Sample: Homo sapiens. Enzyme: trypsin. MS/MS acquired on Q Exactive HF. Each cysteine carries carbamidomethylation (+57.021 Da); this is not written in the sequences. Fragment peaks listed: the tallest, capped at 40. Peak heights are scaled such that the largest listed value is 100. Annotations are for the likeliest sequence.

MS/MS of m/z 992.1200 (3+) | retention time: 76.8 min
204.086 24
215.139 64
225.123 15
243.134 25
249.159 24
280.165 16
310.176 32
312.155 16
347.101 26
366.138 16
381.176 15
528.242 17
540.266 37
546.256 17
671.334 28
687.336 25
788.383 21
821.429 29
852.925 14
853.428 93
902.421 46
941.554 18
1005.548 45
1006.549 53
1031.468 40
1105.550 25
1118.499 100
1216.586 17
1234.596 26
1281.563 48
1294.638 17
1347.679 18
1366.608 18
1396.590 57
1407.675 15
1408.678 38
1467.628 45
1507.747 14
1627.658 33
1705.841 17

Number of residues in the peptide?
Residue count: 25.

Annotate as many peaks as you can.
310.176 = y2 | 540.266 = y4 | 687.336 = y5 | 788.383 = y6 | 902.421 = y7 | 1031.468 = y8 | 1118.499 = y9 | 1281.563 = y10 | 1396.590 = y11 | 1467.628 = y12 | 1627.658 = y13 | 1366.608 = y23++ | 243.134 = b2 | 1105.550 = b10 | 1234.596 = b11 | 1347.679 = b12 | 225.123 = b2-H2O | 312.155 = b3-H2O | 546.256 = b5-H2O | 1216.586 = b11-H2O | 215.139 = a2 | 347.101 = internal-CAD

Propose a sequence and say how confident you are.
ELSSFIDKGQELCADYSENTFTEYK 99%

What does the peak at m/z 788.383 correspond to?
Identity of m/z 788.383: y6 - the last 6 residues (TFTEYK), charge 1+.